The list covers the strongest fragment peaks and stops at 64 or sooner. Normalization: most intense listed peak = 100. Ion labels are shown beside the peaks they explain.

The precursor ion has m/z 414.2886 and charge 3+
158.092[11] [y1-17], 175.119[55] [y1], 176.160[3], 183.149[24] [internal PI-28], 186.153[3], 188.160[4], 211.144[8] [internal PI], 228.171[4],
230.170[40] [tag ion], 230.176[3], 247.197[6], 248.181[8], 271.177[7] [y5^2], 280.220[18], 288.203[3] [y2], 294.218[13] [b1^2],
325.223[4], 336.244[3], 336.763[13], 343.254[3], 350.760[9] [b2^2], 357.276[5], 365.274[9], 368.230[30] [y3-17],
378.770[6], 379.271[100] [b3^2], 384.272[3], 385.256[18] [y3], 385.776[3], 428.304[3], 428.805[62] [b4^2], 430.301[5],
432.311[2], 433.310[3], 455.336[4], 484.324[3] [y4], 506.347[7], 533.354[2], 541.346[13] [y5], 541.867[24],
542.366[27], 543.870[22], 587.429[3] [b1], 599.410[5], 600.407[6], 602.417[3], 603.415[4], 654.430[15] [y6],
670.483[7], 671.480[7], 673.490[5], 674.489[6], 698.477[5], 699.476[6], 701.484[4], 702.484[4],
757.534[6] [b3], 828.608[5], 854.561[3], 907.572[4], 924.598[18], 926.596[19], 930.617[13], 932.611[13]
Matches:
#1 [TMT6plex]-K[TMT6plex]LGVPIR, secure
Modifications: a TMT 6/10/11-plex tag on the N-terminus and a TMT 6/10/11-plex tag on K1
Mass error: +0.6 ppm
Explained intensity: 56%
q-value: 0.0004
Source protein: Na(+)/H(+) exchange regulatory cofactor NHE-RF1 (Nherf1, Q9JJ19)
Measured neutral mass: 1239.844 Da

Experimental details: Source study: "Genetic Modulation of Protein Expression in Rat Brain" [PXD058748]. This sample is of Rattus norvegicus origin. Recorded for this sample: material: whole brain. Protease for the digest: trypsin. Spectra were acquired by HCD fragmentation; the instrument was Orbitrap Fusion.